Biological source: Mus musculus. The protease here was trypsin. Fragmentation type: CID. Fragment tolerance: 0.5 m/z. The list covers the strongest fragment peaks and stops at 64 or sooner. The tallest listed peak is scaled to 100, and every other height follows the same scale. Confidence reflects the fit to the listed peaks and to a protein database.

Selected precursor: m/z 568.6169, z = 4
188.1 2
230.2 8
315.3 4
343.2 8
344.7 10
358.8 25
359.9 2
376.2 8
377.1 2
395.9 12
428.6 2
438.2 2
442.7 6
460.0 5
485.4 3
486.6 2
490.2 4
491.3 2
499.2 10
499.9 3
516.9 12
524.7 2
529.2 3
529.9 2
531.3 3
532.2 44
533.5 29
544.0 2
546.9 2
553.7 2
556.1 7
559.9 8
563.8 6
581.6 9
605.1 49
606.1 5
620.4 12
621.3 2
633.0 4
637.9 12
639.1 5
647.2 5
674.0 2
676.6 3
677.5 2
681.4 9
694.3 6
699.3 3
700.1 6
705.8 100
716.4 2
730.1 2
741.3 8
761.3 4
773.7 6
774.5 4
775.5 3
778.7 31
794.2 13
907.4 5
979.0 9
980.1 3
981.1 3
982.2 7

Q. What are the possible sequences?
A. (+229.16)-K(+229.16)EPALLELEGK(+229.16)K(+229.16)
Conf.: 0.99

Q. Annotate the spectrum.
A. 376.2 = y1 +K(+229.16); 395.9 = y3^2 +GK(+229.16); 516.9 = y5^2 +LE; 581.6 = y6^2 +E; 637.9 = y7^2 +L; 778.7 = y10^2 +PAL; 358.8 = b2^2 +(+229.16)-K(+229.16)E; 499.2 = b5^2 +PAL; 556.1 = b6^2 +L; 620.4 = b7^2 +E; 377.1 = y1 13C